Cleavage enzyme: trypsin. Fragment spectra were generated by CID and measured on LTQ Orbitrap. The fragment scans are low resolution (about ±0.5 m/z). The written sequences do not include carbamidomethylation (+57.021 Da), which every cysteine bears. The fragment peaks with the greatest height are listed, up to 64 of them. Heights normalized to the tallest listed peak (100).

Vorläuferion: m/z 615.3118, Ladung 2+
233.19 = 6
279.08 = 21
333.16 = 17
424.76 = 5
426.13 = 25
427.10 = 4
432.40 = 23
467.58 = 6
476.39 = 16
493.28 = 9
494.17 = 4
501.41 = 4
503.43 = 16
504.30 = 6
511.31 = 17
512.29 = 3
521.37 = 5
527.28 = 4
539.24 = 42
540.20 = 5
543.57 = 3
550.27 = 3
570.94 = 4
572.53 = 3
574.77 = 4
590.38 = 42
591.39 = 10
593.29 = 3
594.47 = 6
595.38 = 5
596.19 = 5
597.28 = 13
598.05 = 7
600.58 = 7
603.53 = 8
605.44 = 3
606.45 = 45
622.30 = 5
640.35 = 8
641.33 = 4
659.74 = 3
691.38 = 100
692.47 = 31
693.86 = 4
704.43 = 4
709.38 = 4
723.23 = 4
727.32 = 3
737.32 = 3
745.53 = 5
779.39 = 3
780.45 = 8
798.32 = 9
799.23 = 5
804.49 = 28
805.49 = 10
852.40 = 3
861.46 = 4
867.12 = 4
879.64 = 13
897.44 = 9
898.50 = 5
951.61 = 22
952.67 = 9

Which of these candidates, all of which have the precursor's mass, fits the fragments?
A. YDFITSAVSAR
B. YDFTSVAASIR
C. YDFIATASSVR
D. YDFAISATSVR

A, sequence YDFITSAVSAR.

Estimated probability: 99%
Peak identities: 333.16: y3; 432.40: y4; 503.43: y5; 590.38: y6; 691.38: y7; 804.49: y8; 951.61: y9; 476.39: y9++; 279.08: b2; 426.13: b3; 539.24: b4; 640.35: b5; 727.32: b6; 798.32: b7; 897.44: b8; 622.30: b5-H2O; 709.38: b6-H2O; 780.45: b7-H2O; 511.31: a4; 606.45: precursor-H2O++; 427.10: b3 iso1; 504.30: y5 iso1; 540.20: b4 iso1; 591.39: y6 iso1; 641.33: b5 iso1; 692.47: y7 iso1; 799.23: b7 iso1; 805.49: y8 iso1; 898.50: b8 iso1; 952.67: y9 iso1